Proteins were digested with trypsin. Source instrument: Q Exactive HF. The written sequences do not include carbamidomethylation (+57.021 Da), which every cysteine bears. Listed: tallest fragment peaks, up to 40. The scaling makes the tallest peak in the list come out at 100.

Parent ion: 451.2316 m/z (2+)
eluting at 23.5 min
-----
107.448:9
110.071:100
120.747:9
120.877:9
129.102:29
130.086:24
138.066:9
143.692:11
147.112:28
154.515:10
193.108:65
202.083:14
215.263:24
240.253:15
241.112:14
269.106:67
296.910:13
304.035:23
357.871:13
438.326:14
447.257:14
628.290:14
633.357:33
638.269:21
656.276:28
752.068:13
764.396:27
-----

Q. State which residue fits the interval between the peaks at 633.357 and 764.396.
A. The peaks are 131.039 apart, matching methionine (M) with residue mass 131.040.

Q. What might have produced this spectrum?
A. {"HMSVSNVK": "99%"}

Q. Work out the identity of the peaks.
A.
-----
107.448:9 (none)
110.071:100 (immonium H)
120.747:9 (none)
120.877:9 (none)
129.102:29 (y1-18)
130.086:24 (y1-17)
138.066:9 (none)
143.692:11 (none)
147.112:28 (y1)
154.515:10 (none)
193.108:65 (none)
202.083:14 (internal SN)
215.263:24 (none)
240.253:15 (none)
241.112:14 (a2)
269.106:67 (b2)
296.910:13 (none)
304.035:23 (none)
357.871:13 (none)
438.326:14 (none)
447.257:14 (y4)
628.290:14 (a6)
633.357:33 (y6)
638.269:21 (b6-18)
656.276:28 (b6)
752.068:13 (none)
764.396:27 (y7)
-----

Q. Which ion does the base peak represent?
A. The identity of the m/z 110.071 peak is immonium H: the immonium ion of histidine.

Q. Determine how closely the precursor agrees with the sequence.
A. -0.1 ppm, based on a calculated m/z of 451.2316.